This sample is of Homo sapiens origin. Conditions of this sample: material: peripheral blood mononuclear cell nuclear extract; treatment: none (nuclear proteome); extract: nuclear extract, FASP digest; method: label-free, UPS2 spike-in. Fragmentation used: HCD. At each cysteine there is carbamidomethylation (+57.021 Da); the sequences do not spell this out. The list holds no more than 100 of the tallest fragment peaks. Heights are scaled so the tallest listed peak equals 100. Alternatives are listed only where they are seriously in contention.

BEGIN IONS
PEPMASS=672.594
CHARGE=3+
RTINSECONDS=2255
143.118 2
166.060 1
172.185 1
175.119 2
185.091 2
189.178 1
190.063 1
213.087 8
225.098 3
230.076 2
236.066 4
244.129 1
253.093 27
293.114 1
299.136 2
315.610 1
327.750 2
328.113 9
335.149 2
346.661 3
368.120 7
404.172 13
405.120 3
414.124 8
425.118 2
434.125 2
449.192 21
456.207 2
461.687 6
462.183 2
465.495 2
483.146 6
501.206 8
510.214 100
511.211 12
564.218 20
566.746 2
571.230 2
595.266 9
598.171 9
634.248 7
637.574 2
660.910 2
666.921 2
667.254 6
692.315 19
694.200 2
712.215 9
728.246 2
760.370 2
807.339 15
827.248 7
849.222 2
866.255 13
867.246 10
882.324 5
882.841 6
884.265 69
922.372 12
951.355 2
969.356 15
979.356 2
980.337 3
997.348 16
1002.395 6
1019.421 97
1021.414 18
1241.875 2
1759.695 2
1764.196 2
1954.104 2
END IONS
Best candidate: DHDDDNDGIPDDKDNCR
Estimated probability: 0.99
Modifications: only the fixed ones | Elemental formula: C76H114N26O37S | Calculated mass: 2014.7559 Da | Share of listed intensity explained: 85% | Cleavages seen: 16 of 16 | Source protein: Thrombospondin-1 (THBS1, P07996) | Protein positions: 895-911
Ions assigned: 510.214 [y8^2+] | 1019.421 [y8] | 884.265 [b8] | 253.093 [b2] | 449.192 [y3] | 564.218 [y4] | 692.315 [y5] | 997.348 [b9] | 969.356 [a9] | 807.339 [y6] | 404.172 [y6^2+] | 866.255 [b8-H2O] | 922.372 [y7] | 867.246 [b8-NH3] | 328.113 [int. PDD] | 712.215 [b6] | 595.266 [y10^2+] | 598.171 [b5] | 213.087 [int. PD] | 414.124 [b7^2+] | 501.206 [y8-H2O^2+] | 827.248 [b7] | 368.120 [b3] | 634.248 [y16^3+] | 483.146 [b4] | 1002.395 [y8-NH3] | 461.687 [y7^2+] | 405.120 [b7-H2O^2+] | 225.098 [y3^2+] | 346.661 [y5^2+] | 456.207 [int. PDDK] | 694.200 [b6-H2O] | 666.921 [prec-NH3^3+] | 434.125 [b8-NH3^2+] | 335.149 [y2] | 185.091 [int. PD-CO] | 230.076 [int. DN] | 175.119 [y1] | 244.129 [int. DK]